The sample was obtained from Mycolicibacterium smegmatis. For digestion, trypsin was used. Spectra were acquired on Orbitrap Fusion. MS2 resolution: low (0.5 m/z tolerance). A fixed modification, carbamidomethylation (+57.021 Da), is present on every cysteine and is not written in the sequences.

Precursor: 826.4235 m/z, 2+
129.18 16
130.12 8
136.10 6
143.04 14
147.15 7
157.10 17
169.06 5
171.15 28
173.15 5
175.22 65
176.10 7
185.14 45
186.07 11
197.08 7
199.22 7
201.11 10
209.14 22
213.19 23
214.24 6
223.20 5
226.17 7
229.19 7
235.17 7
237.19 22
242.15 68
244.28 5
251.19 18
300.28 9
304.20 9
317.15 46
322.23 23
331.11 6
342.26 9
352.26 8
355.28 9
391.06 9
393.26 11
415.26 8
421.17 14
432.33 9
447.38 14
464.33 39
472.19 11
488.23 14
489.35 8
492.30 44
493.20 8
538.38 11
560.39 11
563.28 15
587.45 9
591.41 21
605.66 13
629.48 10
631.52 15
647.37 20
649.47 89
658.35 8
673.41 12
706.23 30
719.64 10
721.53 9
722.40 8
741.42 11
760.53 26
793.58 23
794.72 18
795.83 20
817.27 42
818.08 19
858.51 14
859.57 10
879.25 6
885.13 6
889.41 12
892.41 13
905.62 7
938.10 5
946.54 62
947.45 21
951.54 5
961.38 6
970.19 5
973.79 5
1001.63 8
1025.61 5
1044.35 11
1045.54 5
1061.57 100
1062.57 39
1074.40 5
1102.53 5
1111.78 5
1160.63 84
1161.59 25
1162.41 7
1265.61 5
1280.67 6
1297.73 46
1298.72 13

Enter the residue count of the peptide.
The peptide has 17 residues.

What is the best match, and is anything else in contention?
AVALHVDGELSGADAAR
Estimated probability: 0.99

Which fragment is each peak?
1061.57	y11
649.47	y13 2+
1160.63	y12
242.15	b3
175.22	y1
946.54	y10
1297.73	y13
317.15	y3
492.30	b5
817.27	prec-H2O 2+
464.33	a5
1062.57	y11 M+1
706.23	y14 2+
171.15	b2
760.53	y8
1161.59	y12 M+1
947.45	y10 M+1
591.41	b6
647.37	y7
157.10	y1-H2O
1298.72	y13 M+1
892.41	b9
889.41	y9
560.39	y6
741.42	y15 2+
355.28	b4
432.33	y4
493.20	b5 M+1
415.26	y4-NH3
229.19	y2-NH3
1280.67	y13-NH3

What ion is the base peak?
m/z 1061.57, ion y11, the last 11 residues (DGELSGADAAR), charge 1+.